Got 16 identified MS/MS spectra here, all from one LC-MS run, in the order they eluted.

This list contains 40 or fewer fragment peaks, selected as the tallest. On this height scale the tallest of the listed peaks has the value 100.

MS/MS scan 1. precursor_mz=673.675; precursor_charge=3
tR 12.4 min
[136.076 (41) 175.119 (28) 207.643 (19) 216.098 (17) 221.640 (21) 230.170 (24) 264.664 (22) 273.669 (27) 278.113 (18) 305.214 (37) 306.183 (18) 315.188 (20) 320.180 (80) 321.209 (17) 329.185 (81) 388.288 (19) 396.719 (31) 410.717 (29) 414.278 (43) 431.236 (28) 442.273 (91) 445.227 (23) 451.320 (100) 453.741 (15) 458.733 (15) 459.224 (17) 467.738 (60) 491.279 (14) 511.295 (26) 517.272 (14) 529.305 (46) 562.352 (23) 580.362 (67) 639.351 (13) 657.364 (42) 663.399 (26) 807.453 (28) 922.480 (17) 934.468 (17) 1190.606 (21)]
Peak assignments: y1 +K[TMTpro] = 451.320 | y2 +E = 580.362 | b1 +[TMTpro]-H = 442.273 | b1++ = 221.640 | b2 +S = 529.305 | b3 +Q = 657.364 | b3++ = 329.185 | b4++ +Y = 410.717 | b5 +N = 934.468 | b5++ = 467.738 | b6++ +V = 517.272 | y2-H2O = 562.352 | y3-CH4SO = 663.399 | y5-CH4SO = 807.453 | y6-CH4SO = 922.480 | b2-H2O = 511.295 | b3-H2O = 639.351 | b3-H2O++ = 320.180 | b5-H2O++ = 458.733 | b5-NH3++ = 459.224 | a1 = 414.278 | internal SQ = 216.098 | internal YN = 278.113 | imm(Y) = 136.076 | intact tag = 305.214
Peptide matches:
#1 [TMTpro]-HSQYNVDGSM[Oxidation]EK[TMTpro], near certain
Chemical formula: C73[13C]14H137N19[15N]4O29S
Measured neutral mass: 2018.003 Da

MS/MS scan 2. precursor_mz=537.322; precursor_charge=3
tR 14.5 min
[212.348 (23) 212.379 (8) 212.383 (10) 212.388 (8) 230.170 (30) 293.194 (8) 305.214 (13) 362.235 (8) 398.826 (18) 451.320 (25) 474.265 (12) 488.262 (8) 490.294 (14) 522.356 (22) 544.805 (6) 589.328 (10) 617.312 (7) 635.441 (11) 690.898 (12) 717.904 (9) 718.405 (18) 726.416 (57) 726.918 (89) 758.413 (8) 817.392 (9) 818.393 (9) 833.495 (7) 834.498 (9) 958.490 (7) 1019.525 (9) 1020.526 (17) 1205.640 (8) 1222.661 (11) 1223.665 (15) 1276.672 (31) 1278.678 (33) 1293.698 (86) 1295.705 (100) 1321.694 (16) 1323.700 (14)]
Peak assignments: y1 +K[TMTpro] = 451.320 | y2 +A = 522.356 | y3 +L = 635.441 | b1 +[TMTpro]-G = 362.235 | b2 +Q = 490.294 | b6++ = 488.262 | b7++ +L = 544.805 | b4-NH3 = 758.413 | b6-NH3 = 958.490 | intact tag = 305.214
Peptide matches:
#1 [TMTpro]-GQERAELAK[TMTpro], very likely
Chemical formula: C57[13C]14H122N16[15N]4O21
Measured neutral mass: 1608.944 Da

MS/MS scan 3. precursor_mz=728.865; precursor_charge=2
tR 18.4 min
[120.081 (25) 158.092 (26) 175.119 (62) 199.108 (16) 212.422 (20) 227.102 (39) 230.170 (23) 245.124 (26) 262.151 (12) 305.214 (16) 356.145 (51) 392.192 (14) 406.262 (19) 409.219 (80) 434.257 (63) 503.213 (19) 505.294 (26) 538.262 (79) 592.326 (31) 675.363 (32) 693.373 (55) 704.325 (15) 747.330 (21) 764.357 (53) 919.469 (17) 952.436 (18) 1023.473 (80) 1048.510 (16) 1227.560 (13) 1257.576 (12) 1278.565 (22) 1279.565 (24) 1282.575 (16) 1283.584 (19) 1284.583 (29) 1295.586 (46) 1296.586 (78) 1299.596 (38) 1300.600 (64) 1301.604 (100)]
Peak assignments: y1 +R = 175.119 | y2 +S = 262.151 | y3 +F = 409.219 | y4 +E = 538.262 | y6 +PE = 764.357 | y8 +ST = 952.436 | y9 +A = 1023.473 | b1 +[TMTpro]-E = 434.257 | b2 +A = 505.294 | b3 +S = 592.326 | b4 +T = 693.373 | b6 +PE = 919.469 | b7 +E = 1048.510 | y1-NH3 = 158.092 | y2-NH3 = 245.124 | y3-NH3 = 392.192 | y6-NH3 = 747.330 | b4-H2O = 675.363 | a1 = 406.262 | internal TP = 199.108 | internal PE = 227.102 | internal PEE = 356.145 | internal PEEF = 503.213 | imm(F) = 120.081 | intact tag = 305.214
Peptide matches:
#1 [TMTpro]-EASTPEEFSR, near certain
Chemical formula: C56[13C]7H98N14[15N]2O23
Measured neutral mass: 1455.715 Da

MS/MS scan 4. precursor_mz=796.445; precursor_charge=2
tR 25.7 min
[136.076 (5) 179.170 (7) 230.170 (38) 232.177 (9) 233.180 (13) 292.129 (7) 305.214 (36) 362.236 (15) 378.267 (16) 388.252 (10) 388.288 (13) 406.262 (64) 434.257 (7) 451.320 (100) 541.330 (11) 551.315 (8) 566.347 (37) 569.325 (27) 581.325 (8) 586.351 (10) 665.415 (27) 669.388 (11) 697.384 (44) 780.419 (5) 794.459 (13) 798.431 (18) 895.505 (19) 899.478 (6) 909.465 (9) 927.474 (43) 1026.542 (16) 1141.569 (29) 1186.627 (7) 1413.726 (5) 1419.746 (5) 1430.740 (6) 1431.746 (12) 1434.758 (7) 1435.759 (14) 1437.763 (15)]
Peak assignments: y1 +K[TMTpro] = 451.320 | y2 +D = 566.347 | y3 +V = 665.415 | y4 +E = 794.459 | y5 +T = 895.505 | y7 +YQ = 1186.627 | b1 +[TMTpro]-T = 406.262 | b2 +Y = 569.325 | b3 +Q = 697.384 | b4 +T = 798.431 | b5 +E = 927.474 | b6 +V = 1026.542 | b7 +D = 1141.569 | b2-H2O = 551.315 | b4-H2O = 780.419 | b5-H2O = 909.465 | a1 = 378.267 | a2 = 541.330 | a3 = 669.388 | a5 = 899.478 | internal YQ = 292.129 | imm(Y) = 136.076 | intact tag = 305.214
Peptide matches:
#1 [TMTpro]-TYQTEVDK[TMTpro], near certain
Chemical formula: C58[13C]14H116N12[15N]4O23
Measured neutral mass: 1590.875 Da

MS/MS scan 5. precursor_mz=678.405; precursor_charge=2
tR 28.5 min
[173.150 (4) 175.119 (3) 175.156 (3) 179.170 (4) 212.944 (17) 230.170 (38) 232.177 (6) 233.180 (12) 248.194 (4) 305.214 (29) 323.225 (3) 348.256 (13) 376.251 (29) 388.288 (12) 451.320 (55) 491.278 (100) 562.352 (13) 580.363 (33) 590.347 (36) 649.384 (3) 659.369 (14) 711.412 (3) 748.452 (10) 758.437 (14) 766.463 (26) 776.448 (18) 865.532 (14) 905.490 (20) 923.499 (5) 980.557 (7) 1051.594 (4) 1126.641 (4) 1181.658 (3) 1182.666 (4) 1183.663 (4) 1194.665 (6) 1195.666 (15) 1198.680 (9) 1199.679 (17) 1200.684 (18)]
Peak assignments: y1 +K[TMTpro] = 451.320 | y2 +E = 580.363 | y4 +SV = 766.463 | y5 +V = 865.532 | y6 +D = 980.557 | b1 +[TMTpro]-A = 376.251 | b2 +D = 491.278 | b3 +V = 590.347 | b5 +SV = 776.448 | b6 +E = 905.490 | y4-H2O = 748.452 | b4-H2O = 659.369 | b5-H2O = 758.437 | a1 = 348.256 | a3 = 562.352 | intact tag = 305.214
Peptide matches:
#1 [TMTpro]-ADVSVEK[TMTpro], very likely
Chemical formula: C47[13C]14H104N10[15N]4O19
Measured neutral mass: 1354.795 Da

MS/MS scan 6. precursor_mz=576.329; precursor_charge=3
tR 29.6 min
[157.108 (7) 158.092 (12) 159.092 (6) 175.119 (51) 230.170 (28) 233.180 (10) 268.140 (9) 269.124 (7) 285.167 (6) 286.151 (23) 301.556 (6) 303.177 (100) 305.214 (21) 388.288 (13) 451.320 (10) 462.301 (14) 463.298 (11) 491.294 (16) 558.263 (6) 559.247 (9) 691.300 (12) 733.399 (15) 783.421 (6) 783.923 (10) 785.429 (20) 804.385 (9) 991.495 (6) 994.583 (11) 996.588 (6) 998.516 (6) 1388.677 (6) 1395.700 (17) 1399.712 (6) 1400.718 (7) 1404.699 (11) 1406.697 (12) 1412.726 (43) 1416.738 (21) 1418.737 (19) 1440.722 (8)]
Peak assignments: y1 +R = 175.119 | y2 +Q = 303.177 | y6 = 691.300 | y7 +I = 804.385 | b1 +[TMTpro]-W = 491.294 | b2++ +K[TMTpro] = 462.301 | y1-H2O = 157.108 | y1-NH3 = 158.092 | y2-H2O = 285.167 | y2-NH3 = 286.151 | y5-H2O = 558.263 | y5-NH3 = 559.247 | a1 = 463.298 | imm(W) = 159.092 | intact tag = 305.214
Peptide matches:
#1 [TMTpro]-WK[TMTpro]IDGSEQR, near certain
Chemical formula: C64[13C]14H125N17[15N]4O22
Measured neutral mass: 1725.965 Da

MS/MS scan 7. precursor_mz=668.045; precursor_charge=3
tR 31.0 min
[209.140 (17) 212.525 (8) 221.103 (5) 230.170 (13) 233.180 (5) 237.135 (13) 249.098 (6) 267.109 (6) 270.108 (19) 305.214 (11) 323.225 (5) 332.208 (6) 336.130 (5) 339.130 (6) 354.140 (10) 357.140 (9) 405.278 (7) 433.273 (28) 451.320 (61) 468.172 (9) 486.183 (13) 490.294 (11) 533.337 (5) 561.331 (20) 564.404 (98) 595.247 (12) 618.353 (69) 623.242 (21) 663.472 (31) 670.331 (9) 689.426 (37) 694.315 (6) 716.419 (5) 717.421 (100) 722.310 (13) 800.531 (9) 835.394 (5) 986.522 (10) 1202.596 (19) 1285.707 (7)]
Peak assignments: y1 +K[TMTpro] = 451.320 | y2 +L = 564.404 | y3 +V = 663.472 | y4 +H = 800.531 | y9 = 1285.707 | b1 +[TMTpro]-Q = 433.273 | b2 +G = 490.294 | b3 +A = 561.331 | b4 +G = 618.353 | b5 +V = 717.421 | b8 +PGD = 986.522 | b10 +SE = 1202.596 | b11++ +H = 670.331 | a1 = 405.278 | a3 = 533.337 | a5 = 689.426 | internal HV-CO = 209.140 | internal HV = 237.135 | internal EH-H2O = 249.098 | internal EH = 267.109 | internal PGD = 270.108 | internal SEH-H2O = 336.130 | internal SEH = 354.140 | internal PGDS = 357.140 | internal PGDSE = 486.183 | internal PGDSEH = 623.242 | intact tag = 305.214
Peptide matches:
#1 [TMTpro]-QGAGVPGDSEHVLK[TMTpro], near certain
Chemical formula: C75[13C]14H146N20[15N]4O27
Measured neutral mass: 2001.113 Da

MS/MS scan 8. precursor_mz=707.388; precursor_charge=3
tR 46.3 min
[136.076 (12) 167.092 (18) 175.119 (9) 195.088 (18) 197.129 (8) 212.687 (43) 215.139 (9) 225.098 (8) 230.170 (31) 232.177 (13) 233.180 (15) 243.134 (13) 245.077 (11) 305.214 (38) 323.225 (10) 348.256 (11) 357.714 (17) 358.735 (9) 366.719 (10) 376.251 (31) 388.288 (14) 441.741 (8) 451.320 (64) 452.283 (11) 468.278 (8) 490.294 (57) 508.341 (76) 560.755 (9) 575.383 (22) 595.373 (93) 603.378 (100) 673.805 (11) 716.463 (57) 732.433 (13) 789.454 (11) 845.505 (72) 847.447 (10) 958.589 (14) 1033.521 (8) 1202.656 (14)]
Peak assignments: y1 +K[TMTpro] = 451.320 | y2 +G = 508.341 | y3 +S = 595.373 | y4 +H = 732.433 | y4++ = 366.719 | y5 +G = 789.454 | y7 +DE = 1033.521 | b1 +[TMTpro]-A = 376.251 | b2 +N = 490.294 | b3 +L = 603.378 | b4 +I = 716.463 | b5 +E = 845.505 | b6 +L = 958.589 | b8 +ED = 1202.656 | y4-H2O++ = 357.714 | a1 = 348.256 | a3 = 575.383 | internal GH-CO = 167.092 | internal GH = 195.088 | internal IE-CO = 215.139 | internal HS = 225.098 | internal IE = 243.134 | internal ED = 245.077 | intact tag = 305.214
Peptide matches:
#1 [TMTpro]-ANLIELEDEGHSGK[TMTpro], near certain
Chemical formula: C79[13C]14H152N20[15N]4O31
Measured neutral mass: 2119.142 Da

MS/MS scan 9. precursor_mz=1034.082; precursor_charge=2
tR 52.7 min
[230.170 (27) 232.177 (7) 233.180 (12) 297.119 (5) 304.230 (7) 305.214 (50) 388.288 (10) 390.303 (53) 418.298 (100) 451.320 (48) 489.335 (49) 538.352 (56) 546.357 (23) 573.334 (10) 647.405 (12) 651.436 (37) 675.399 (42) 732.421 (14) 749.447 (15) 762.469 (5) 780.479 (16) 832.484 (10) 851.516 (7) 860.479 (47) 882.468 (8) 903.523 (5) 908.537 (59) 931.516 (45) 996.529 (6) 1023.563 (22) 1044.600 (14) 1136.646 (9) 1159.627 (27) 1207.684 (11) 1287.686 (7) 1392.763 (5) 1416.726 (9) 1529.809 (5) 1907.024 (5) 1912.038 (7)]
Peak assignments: y1 +K[TMTpro] = 451.320 | y2 +S = 538.352 | y3 +L = 651.436 | y4 +E = 780.479 | y5 +A = 851.516 | y6 +G = 908.537 | y7 +D = 1023.563 | y8 +I = 1136.646 | y9 +A = 1207.684 | y11 +GQ = 1392.763 | b1 +[TMTpro]-L = 418.298 | b2 +A = 489.335 | b3 +G = 546.357 | b4 +E = 675.399 | b5 +G = 732.421 | b6 +Q = 860.479 | b7 +A = 931.516 | b8 +I = 1044.600 | b9 +D = 1159.627 | b11 +GA = 1287.686 | b12 +E = 1416.726 | b13 +L = 1529.809 | y4-H2O = 762.469 | a1 = 390.303 | a4 = 647.405 | a6 = 832.484 | a7 = 903.523 | intact tag = 305.214
Peptide matches:
#1 [TMTpro]-LAGEGQAIDGAELSK[TMTpro], near certain
Chemical formula: C77[13C]14H153N19[15N]4O30
Measured neutral mass: 2066.149 Da

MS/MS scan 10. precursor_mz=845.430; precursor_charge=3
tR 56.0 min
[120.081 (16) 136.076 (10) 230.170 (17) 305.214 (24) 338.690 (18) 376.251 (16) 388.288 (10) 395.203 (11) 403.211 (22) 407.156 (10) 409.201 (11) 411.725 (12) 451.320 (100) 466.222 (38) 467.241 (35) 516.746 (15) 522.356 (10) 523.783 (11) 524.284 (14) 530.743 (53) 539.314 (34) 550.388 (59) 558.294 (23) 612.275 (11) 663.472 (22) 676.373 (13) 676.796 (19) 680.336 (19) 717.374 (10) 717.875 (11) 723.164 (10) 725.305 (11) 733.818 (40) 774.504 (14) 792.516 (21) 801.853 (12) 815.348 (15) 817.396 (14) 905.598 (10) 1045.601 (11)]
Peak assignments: y1 +K[TMTpro] = 451.320 | y2 +V = 550.388 | y3 +I = 663.472 | y4 +E = 792.516 | y5 +I = 905.598 | b3 +[TMTpro]-TNC[Carbamidomethyl] = 680.336 | b4 +H = 817.396 | b4++ = 409.201 | b5++ +N = 466.222 | b6++ +E = 530.743 | b7++ +Y = 612.275 | b8++ +E = 676.796 | b9++ +N = 733.818 | b10++ +Y = 815.348 | y4-H2O = 774.504 | b9-NH3++ = 725.305 | internal NEY = 407.156 | imm(Y) = 136.076 | intact tag = 305.214
Peptide matches:
#1 [TMTpro]-TNC[Carbamidomethyl]HNEYENYIEIVK[TMTpro], near certain
Chemical formula: C99[13C]14H174N24[15N]4O35S
Measured neutral mass: 2533.268 Da

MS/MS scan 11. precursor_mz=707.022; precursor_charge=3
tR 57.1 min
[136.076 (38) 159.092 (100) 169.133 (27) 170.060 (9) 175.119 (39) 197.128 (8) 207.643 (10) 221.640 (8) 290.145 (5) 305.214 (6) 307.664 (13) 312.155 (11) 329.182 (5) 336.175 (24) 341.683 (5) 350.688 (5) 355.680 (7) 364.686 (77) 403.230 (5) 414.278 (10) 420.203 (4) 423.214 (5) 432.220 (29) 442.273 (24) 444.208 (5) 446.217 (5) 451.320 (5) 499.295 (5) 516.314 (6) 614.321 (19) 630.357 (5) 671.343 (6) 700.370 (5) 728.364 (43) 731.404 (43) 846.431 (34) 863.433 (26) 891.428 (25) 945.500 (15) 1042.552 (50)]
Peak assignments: y1 +R = 175.119 | y2 +D = 290.145 | y3 +I = 403.230 | y4 +L = 516.314 | y5 +N = 630.357 | y6 +T = 731.404 | y7 +D = 846.431 | y8 +V = 945.500 | y9 +P = 1042.552 | b1 +[TMTpro]-H = 442.273 | b1++ = 221.640 | b2 +G = 499.295 | b3 +D = 614.321 | b3++ = 307.664 | b4 +G = 671.343 | b4++ = 336.175 | b5 +G = 728.364 | b5++ = 364.686 | b6 +Y = 891.428 | b6++ = 446.217 | b5-H2O++ = 355.680 | a1 = 414.278 | a5 = 700.370 | a6 = 863.433 | internal PV-CO = 169.133 | internal PV = 197.128 | internal PVD = 312.155 | internal TNL = 329.182 | internal DTNL = 444.208 | imm(Y) = 136.076 | imm(W) = 159.092 | intact tag = 305.214
Peptide matches:
#1 [TMTpro]-HGDGGYWPVDTNLIDR, near certain
Chemical formula: C88[13C]7H140N24[15N]2O29
Measured neutral mass: 2118.044 Da

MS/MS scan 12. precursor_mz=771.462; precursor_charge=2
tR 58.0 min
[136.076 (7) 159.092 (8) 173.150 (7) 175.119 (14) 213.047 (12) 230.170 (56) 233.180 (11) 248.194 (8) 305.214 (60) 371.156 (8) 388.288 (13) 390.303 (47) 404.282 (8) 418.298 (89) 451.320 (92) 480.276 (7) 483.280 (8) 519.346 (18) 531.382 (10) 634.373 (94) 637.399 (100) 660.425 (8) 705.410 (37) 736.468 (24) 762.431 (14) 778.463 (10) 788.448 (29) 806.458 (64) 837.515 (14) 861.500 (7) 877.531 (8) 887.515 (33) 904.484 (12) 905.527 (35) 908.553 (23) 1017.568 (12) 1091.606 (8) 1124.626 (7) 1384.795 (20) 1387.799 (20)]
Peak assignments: y1 +K[TMTpro] = 451.320 | y2 +W = 637.399 | y3 +V = 736.468 | y4 +T = 837.515 | y5 +A = 908.553 | y7 +TD = 1124.626 | b1 +[TMTpro]-L = 418.298 | b2 +T = 519.346 | b3 +D = 634.373 | b4 +A = 705.410 | b5 +T = 806.458 | b6 +V = 905.527 | b7 +W = 1091.606 | b5-H2O = 788.448 | b6-H2O = 887.515 | a1 = 390.303 | a5 = 778.463 | a6 = 877.531 | imm(W) = 159.092 | intact tag = 305.214
Peptide matches:
#1 [TMTpro]-LTDATVWK[TMTpro], near certain
Chemical formula: C59[13C]14H118N12[15N]4O19
Measured neutral mass: 1540.909 Da

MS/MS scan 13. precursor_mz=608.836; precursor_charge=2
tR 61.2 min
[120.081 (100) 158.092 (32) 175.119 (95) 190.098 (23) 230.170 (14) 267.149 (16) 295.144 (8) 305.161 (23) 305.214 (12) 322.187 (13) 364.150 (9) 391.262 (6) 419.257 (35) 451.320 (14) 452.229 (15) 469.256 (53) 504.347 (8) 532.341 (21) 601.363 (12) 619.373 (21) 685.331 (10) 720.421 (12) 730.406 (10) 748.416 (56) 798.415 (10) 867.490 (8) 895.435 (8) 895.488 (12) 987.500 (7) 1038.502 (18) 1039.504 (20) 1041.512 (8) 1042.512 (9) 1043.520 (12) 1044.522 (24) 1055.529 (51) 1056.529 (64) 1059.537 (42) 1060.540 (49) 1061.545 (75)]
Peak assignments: y1 +R = 175.119 | y2 +F = 322.187 | y3 +F = 469.256 | y5 +SE = 685.331 | y6 +L = 798.415 | b1 +[TMTpro]-N = 419.257 | b2 +L = 532.341 | b3 +S = 619.373 | b4 +E = 748.416 | b5 +F = 895.488 | y1-NH3 = 158.092 | y2-NH3 = 305.161 | y3-NH3 = 452.229 | b3-H2O = 601.363 | b4-H2O = 730.406 | a1 = 391.262 | a2 = 504.347 | a4 = 720.421 | a5 = 867.490 | internal FF-CO = 267.149 | internal FF = 295.144 | internal SEF = 364.150 | imm(F) = 120.081 | intact tag = 305.214
Peptide matches:
#1 [TMTpro]-NLSEFFR, near certain
Chemical formula: C50[13C]7H86N12[15N]2O15
Measured neutral mass: 1215.657 Da

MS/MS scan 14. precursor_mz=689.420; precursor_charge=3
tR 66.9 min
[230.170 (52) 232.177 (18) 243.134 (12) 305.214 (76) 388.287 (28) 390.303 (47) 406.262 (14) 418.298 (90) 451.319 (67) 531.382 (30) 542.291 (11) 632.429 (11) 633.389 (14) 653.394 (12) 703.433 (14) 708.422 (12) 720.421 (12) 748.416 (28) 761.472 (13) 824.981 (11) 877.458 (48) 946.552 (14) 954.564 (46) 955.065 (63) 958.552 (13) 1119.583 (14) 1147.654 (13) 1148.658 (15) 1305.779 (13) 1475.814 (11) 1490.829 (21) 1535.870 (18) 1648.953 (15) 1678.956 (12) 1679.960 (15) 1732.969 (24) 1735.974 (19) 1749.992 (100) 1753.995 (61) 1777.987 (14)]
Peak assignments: y1 +K[TMTpro] = 451.319 | y3 +QE = 708.422 | y9 = 1305.779 | y9++ = 653.394 | y11 +TE = 1535.870 | y12 +I = 1648.953 | y12++ = 824.981 | b1 +[TMTpro]-I = 418.298 | b2 +I = 531.382 | b3 +T = 632.429 | b4 +E = 761.472 | b7-H2O = 958.552 | a1 = 390.303 | intact tag = 305.214
Peptide matches:
#1 [TMTpro]-IITEGASILRQEK[TMTpro], near certain
Chemical formula: C79[13C]14H162N20[15N]4O27
Measured neutral mass: 2065.238 Da

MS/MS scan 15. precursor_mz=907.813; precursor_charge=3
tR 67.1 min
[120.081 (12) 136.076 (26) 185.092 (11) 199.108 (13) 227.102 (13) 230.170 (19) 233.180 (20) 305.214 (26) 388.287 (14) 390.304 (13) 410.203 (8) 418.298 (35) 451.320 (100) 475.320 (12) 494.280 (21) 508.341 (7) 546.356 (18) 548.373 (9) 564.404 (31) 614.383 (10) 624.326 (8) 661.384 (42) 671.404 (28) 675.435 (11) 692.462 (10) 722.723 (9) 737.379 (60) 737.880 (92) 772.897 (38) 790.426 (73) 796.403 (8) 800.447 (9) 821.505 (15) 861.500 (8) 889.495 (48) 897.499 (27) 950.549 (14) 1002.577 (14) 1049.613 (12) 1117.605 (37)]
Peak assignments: y1 +K[TMTpro] = 451.320 | y2 +L = 564.404 | y3 +Q = 692.462 | y4 +E = 821.505 | y5 +E = 950.549 | y6 +V = 1049.613 | b1 +[TMTpro]-L = 418.298 | b2 +G = 475.320 | b3 +A = 546.356 | b4 +D = 661.384 | b5 +E = 790.426 | b6 +V = 889.495 | b7 +I = 1002.577 | b8 +D = 1117.605 | y3-NH3 = 675.435 | a1 = 390.304 | a6 = 861.500 | imm(Y) = 136.076 | intact tag = 305.214
Peptide matches:
#1 [TMTpro]-LGADEVIDYTM[Oxidation]GSVEEQLK[TMTpro], near certain
Chemical formula: C106[13C]14H195N23[15N]4O41S
Measured neutral mass: 2720.417 Da

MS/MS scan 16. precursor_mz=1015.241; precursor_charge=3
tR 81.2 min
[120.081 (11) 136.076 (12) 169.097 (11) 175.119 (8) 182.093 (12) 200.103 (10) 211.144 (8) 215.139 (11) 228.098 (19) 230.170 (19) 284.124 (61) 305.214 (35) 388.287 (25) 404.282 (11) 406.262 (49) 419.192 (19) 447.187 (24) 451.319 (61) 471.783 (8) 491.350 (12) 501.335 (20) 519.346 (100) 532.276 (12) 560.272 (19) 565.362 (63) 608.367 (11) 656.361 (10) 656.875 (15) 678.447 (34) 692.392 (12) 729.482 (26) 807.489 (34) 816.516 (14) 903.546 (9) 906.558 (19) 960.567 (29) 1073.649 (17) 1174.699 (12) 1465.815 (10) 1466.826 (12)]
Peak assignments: y1 +K[TMTpro] = 451.319 | y2 +N = 565.362 | y3 +I = 678.447 | y4 +E = 807.489 | y5 +V = 906.558 | b1 +[TMTpro]-T = 406.262 | b2 +I = 519.346 | b4 +PL = 729.482 | b5 +S = 816.516 | b6 +S = 903.546 | b7 +G = 960.567 | b8 +I = 1073.649 | b2-H2O = 501.335 | a2 = 491.350 | internal PA = 169.097 | internal IP = 211.144 | internal PAD = 284.124 | internal PADY = 447.187 | internal PADYL = 560.272 | imm(Y) = 136.076 | intact tag = 305.214
Peptide matches:
#1 [TMTpro]-TIPLSSGIM[Oxidation]SSALPADYLVEINK[TMTpro], very likely
Chemical formula: C124[13C]14H229N27[15N]4O42S
Measured neutral mass: 3042.701 Da

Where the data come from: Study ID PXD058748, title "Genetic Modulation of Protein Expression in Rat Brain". The sample derives from Rattus norvegicus. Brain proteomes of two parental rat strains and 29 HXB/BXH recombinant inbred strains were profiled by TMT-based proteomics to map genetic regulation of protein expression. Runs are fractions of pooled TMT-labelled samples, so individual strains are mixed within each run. Experimental condition: material: whole brain. The digest was prepared with trypsin. MS instrument: Orbitrap Fusion | fragmentation: HCD.